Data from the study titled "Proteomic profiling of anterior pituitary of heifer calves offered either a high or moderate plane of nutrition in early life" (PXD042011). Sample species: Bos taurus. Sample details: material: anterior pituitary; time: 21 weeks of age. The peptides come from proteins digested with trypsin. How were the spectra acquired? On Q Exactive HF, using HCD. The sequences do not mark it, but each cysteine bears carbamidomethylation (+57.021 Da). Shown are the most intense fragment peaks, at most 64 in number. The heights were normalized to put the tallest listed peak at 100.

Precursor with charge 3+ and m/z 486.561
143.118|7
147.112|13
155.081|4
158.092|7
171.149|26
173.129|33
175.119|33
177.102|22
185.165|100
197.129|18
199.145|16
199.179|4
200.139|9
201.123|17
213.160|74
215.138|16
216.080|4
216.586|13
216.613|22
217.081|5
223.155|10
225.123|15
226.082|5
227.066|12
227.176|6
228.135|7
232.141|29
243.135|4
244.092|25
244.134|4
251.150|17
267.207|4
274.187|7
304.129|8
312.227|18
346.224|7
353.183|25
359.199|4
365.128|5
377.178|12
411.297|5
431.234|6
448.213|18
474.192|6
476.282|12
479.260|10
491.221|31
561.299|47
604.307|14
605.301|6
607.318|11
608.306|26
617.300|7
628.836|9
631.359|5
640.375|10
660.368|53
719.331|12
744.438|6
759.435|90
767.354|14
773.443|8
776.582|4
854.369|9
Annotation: y_1 +R = 175.119, y_3 +SD = 377.178, y_4 +N = 491.221, y_5 +L = 604.307, y_6 +D = 719.331, b_2 +HL = 251.150, b_4 +ID = 479.260, b_5 +E = 608.306, b_7 +MD = 854.369, y_1-NH3 = 158.092, y_4-NH3 = 474.192, b_3-H2O = 346.224, a_2 = 223.155
Best candidate: HLIDEMDLNSDR, 99%
Modifications: none | Elemental formula: C59H96N18O23S | Matched intensity: 18% | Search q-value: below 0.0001 | Protein match: Reticulocalbin-2 (RCN2, Q0VCQ9) | Residues: 270-281 | Taxon: Bos taurus | Order not fixed by the main ion series: H1-L2, I3-D4, S10-D11
Apparently also in the isolation window: VIVVITDGR/2 at m/z 486.30, with b_2 = 213.160, y_2 = 232.141, b_3 = 312.227, b_4 = 411.297, y_4 = 448.213, y_5 = 561.299, y_6 = 660.368, y_7 = 759.435